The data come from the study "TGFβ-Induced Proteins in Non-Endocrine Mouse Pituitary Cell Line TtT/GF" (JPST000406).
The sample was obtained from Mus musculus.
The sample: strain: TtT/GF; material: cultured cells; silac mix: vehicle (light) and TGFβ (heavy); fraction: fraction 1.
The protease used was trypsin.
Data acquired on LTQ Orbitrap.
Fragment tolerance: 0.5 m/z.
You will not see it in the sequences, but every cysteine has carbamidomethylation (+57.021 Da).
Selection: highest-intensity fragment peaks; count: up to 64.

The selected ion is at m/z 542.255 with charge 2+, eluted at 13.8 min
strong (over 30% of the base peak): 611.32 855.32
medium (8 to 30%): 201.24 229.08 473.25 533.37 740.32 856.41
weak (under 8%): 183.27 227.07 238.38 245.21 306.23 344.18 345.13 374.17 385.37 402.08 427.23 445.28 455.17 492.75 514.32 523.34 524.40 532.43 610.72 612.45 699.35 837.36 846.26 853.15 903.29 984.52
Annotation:
- 238.38: y2 +GR(+6)
- 385.37: y3 +F
- 514.32: y4 +E
- 611.32: y5 +P
- 740.32: y6 +E
- 855.32: y7 +D
- 984.52: y8 +E
- 229.08: b2 +VE
- 344.18: b3 +D
- 473.25: b4 +E
- 699.35: b6 +PE
- 846.26: b7 +F
- 837.36: y7-H2O
- 455.17: b4-H2O
- 201.24: a2
- 445.28: a4
- 533.37: p-H2O(2+)
- 612.45: y5 13C
- 856.41: y7 13C
Possible sequences:
#1 VEDEPEFGR(+6) [0.99]
Mods: a heavy SILAC label on R9; Calculated monoisotopic mass: 1082.4976 Da; Bond coverage: 7 of 8; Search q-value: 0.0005; Source protein: Nestin (Nes, Q6P5H2); Taxon: Mus musculus; Order taken from the database: G8-R9